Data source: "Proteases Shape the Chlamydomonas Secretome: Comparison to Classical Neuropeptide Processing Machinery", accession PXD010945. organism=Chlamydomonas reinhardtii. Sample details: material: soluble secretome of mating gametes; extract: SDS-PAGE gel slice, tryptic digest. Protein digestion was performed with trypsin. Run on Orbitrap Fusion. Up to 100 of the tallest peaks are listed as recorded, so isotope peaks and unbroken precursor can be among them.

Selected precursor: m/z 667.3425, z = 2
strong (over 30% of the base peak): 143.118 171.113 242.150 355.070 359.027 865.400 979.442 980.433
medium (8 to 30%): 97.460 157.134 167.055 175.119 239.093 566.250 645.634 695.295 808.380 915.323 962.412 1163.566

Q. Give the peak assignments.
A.
m/z 175.119: y1+
m/z 566.250: y4+
m/z 695.295: y5+
m/z 808.380: y6+
m/z 865.400: y7+
m/z 979.442: y8+
m/z 1163.566: y10+
m/z 171.113: b2+
m/z 242.150: b3+
m/z 962.412: y8-NH3+
m/z 143.118: a2+

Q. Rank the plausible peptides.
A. AVALNGLEFEDR - 99%

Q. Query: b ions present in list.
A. b2 and b3.